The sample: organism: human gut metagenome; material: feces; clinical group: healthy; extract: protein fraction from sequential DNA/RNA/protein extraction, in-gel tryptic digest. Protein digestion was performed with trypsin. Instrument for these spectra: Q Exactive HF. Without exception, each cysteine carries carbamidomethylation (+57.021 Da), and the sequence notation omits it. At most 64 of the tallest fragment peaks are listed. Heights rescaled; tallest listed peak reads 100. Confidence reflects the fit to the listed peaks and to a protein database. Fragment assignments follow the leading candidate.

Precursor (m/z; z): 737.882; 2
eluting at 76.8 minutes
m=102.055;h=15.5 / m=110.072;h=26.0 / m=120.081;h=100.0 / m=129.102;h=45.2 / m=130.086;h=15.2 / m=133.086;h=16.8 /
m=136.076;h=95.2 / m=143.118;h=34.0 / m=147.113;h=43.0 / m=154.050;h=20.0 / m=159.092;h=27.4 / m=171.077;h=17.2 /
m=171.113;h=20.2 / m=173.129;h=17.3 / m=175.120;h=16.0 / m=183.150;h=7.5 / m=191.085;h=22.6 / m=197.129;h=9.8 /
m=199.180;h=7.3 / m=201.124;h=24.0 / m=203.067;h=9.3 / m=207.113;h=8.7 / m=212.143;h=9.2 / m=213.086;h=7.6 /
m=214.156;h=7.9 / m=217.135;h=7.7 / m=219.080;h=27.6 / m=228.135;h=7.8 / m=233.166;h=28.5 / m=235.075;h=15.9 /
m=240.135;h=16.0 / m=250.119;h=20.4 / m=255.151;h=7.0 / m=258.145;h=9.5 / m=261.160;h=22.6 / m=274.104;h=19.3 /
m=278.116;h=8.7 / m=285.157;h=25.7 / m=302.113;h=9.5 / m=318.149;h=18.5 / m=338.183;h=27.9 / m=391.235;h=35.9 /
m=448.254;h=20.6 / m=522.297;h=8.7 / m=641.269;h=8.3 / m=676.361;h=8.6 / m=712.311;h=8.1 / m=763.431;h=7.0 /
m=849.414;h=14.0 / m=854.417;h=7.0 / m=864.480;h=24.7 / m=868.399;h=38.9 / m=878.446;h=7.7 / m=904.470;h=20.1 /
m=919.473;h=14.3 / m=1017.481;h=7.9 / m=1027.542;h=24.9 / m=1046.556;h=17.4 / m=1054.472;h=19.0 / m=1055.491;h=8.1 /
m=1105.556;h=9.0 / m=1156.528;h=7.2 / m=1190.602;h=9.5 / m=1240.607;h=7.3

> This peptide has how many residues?
Residue count: 13.

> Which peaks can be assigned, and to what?
147.113	y(1) +K
522.297	y(4) +FEV
763.431	y(7) +GAI
864.480	y(8) +T
1027.542	y(9) +Y
1190.602	y(10) +Y
171.113	b(2) +GL
285.157	b(3) +N
129.102	y(1)-H2O
130.086	y(1)-NH3
143.118	a(2)
102.055	E immonium
120.081	F immonium
136.076	Y immonium

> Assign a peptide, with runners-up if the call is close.
GLNYYTGAIFEVK
Assignment confidence: 0.99